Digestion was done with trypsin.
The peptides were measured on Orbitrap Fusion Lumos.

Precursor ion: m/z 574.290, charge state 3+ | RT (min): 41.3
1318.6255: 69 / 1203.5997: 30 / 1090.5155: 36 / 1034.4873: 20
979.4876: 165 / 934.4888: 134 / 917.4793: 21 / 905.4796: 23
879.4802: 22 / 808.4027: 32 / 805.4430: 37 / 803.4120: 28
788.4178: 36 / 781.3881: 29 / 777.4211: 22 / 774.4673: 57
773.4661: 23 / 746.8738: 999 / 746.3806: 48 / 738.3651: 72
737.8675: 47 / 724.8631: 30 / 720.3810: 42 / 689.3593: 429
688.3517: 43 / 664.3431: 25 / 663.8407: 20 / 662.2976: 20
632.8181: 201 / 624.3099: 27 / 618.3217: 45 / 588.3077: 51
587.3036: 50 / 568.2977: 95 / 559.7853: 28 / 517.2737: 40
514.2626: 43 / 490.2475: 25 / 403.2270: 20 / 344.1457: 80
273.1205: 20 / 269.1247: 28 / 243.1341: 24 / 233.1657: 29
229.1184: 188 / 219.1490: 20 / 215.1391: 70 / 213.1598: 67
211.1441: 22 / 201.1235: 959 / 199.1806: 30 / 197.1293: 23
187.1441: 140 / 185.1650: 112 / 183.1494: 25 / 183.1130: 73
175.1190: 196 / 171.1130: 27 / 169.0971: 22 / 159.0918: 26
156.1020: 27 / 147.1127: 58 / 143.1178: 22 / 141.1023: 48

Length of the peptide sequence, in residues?
The peptide has 14 residues.

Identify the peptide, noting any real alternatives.
- N(+0.98)LDIERPTYTNLN(+0.98)R (secure)

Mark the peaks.
- 175.12: y1
- 201.12: a2
- 215.14: int. IE-CO
- 229.12: b2
- 243.13: int. IE
- 273.12: y2-NH3
- 344.15: b3
- 403.23: y3
- 490.25: y8²⁺
- 514.26: int. DIER
- 517.27: y4
- 559.79: y9-NH3²⁺
- 568.30: y9²⁺
- 618.32: y5
- 624.31: y10-NH3²⁺
- 632.82: y10²⁺
- 689.36: y11²⁺
- 737.87: y12-H2O²⁺
- 738.37: y12-NH3²⁺
- 746.87: y12²⁺
- 781.39: y6
- 803.41: y13²⁺
- 979.49: y8
- 1318.63: b11